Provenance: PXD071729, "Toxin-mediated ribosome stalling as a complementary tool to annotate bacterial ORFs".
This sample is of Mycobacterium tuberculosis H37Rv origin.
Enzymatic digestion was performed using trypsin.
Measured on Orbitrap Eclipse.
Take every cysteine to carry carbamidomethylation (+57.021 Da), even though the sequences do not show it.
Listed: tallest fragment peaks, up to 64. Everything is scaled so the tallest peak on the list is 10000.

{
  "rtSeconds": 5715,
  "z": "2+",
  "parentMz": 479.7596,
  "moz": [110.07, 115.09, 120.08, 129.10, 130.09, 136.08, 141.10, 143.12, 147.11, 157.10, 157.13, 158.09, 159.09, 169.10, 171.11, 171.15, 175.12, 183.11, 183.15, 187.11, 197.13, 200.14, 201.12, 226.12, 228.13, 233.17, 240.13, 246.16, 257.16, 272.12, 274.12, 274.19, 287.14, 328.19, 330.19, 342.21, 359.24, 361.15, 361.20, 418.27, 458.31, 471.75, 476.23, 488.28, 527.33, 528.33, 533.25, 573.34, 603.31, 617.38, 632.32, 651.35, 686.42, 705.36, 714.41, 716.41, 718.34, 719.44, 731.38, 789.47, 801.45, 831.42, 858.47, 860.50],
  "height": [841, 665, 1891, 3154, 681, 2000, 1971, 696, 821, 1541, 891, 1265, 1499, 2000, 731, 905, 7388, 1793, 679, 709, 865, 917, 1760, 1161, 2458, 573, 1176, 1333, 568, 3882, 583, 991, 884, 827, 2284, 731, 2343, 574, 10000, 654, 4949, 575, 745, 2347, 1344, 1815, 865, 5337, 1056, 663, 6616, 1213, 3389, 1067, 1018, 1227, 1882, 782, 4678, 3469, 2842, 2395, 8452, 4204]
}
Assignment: GAVVGVDWR (0.99)
Modified residues: none
Theoretical neutral mass: 957.5032 Da
Precursor mass error: +1.5 ppm
Matched intensity: 27%
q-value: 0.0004
Species: Mycobacterium tuberculosis
Ions assigned:
y1 175.12
y2 361.20
y3 476.23
y5 632.32
y6 731.38
b3 228.13
y1-NH3 158.09
a3 200.14
imm. W 159.09
Probable co-eluting peptide: VGDLDVLAR [z=2] - b2 157.10, y2 246.16, b3 272.12, y3 359.24, y4 458.31, y5 573.34, y6 686.42, y7 801.45, y8 858.47